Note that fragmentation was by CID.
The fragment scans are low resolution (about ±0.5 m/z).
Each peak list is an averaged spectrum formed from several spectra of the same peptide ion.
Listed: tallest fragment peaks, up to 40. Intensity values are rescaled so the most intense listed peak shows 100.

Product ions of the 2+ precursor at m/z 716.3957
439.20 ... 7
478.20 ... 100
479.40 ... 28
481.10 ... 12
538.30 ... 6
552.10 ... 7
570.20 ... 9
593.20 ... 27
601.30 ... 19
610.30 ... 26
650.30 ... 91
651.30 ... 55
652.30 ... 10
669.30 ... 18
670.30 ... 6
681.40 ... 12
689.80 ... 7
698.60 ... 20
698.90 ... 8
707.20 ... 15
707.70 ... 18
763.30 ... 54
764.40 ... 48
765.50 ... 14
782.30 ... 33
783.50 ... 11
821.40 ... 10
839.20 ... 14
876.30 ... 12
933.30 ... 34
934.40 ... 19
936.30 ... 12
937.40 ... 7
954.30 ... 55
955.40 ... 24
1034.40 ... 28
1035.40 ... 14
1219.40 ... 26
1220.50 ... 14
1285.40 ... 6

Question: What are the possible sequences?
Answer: LVGGATGLIGDPSFK 0.99

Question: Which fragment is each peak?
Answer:
mz,ion
478.20,y4
593.20,y5 +D
650.30,y6 +G
763.30,y7 +I
876.30,y8 +L
439.20,y8^2
933.30,y9 +G
1034.40,y10 +T
1219.40,y13 +GGA
610.30,y13^2
669.30,b8
782.30,b9 +I
839.20,b10 +G
954.30,b11 +D
1285.40,b14 +PSF
601.30,y13-H2O^2
481.10,b6-H2O
538.30,b7-H2O
821.40,b10-H2O
936.30,b11-H2O
707.20,precursor-H2O^2
479.40,y4+i
670.30,b8+i
934.40,y9+i
937.40,b11-H2O+i
955.40,b11+i
1035.40,y10+i
1220.50,y13+i

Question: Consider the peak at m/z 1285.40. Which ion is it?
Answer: Peak m/z 1285.40 -> b14: the first 14 residues (LVGGATGLIGDPSF), charge 1+.

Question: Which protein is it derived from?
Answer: Tyrosine--tRNA ligase (tyrS, P0AGJ9), residues 71 to 85.